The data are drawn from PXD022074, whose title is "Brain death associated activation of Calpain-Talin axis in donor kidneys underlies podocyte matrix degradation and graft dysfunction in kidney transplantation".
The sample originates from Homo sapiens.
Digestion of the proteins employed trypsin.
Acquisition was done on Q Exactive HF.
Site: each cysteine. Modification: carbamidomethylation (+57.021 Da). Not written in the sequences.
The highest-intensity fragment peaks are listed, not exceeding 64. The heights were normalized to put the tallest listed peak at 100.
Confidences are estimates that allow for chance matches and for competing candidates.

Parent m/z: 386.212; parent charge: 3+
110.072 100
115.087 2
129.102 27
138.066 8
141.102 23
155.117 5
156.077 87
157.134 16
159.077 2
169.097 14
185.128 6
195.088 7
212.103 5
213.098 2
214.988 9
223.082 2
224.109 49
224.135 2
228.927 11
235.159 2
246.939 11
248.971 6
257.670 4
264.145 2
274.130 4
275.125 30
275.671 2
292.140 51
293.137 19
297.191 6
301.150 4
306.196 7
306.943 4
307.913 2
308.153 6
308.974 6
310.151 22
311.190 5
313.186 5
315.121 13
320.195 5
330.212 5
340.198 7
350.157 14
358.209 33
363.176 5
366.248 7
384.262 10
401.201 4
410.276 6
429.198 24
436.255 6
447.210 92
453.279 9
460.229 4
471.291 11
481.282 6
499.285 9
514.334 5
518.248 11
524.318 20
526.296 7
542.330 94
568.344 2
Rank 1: ALKASAPAPGHH [high, 99%]
Monoisotopic mass: 1155.6149 Da; Explained intensity: 78%; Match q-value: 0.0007; Species: Homo sapiens; Order not shown by the fragments: A1-L2, K3-A4
Peaks accounted for: 110.072 -> Imm-H | 138.066 -> y1-H2O | 141.102 -> AP-CO internal | 156.077 -> y1 | 157.134 -> a2 | 159.077 -> AS internal | 169.097 -> AP internal | 185.128 -> b2 | 195.088 -> GH internal | 224.109 -> y4^2 | 275.125 -> y2-H2O | 292.140 -> PGH internal | 293.137 -> y2 | 308.153 -> y6^2 | 311.190 -> b7-H2O^2 | 320.195 -> b7^2 | 350.157 -> y3 | 358.209 -> KASA internal | 363.176 -> APGH internal | 366.248 -> b4-H2O | 384.262 -> b4 | 429.198 -> y4-H2O | 447.210 -> y4 | 453.279 -> b5-H2O | 460.229 -> PAPGH internal | 471.291 -> b5 | 514.334 -> a6 | 518.248 -> y5 | 524.318 -> b6-H2O | 542.330 -> b6